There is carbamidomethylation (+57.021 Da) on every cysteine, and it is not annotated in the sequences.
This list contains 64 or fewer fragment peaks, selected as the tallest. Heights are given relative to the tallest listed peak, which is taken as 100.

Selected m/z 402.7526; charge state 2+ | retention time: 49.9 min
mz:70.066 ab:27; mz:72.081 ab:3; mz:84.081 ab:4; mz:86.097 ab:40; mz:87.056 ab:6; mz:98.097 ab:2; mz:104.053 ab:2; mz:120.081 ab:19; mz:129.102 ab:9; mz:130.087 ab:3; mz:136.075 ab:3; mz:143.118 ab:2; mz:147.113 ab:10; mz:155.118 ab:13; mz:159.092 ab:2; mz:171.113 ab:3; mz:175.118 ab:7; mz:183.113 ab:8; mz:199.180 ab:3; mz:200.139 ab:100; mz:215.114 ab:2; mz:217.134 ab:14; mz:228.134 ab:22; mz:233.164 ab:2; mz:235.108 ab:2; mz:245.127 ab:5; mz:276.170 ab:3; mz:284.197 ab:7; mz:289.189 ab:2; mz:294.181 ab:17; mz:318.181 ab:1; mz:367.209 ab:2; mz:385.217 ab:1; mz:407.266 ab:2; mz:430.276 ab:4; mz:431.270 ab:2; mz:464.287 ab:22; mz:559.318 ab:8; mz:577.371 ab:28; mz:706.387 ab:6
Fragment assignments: a2 at 200.139, imm. L/I at 86.097, y5 at 577.371, b2 at 228.134, y4 at 464.287, imm. F at 120.081, y1 at 147.113, y1-H2O at 129.102, a1 at 87.056, imm. K-NH3 at 84.081, internal-IG at 171.113, y1-NH3 at 130.087, internal-IG-CO at 143.118, y5++ at 289.189, internal-FIG at 318.181
Top candidate: NLLFIGK [30%] / NILGFLK [25%] / other [45%]
Observed mass: 803.491 Da

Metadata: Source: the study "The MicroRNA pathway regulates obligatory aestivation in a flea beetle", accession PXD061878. organism=Psylliodes chrysocephalus. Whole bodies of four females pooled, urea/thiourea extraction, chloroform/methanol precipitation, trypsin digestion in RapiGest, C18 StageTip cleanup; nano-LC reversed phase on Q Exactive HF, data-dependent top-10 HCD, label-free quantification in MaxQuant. Sample conditions: material: whole body, adult females (pool of 4). The sample was digested using trypsin. The technique used to fragment the peptides was HCD.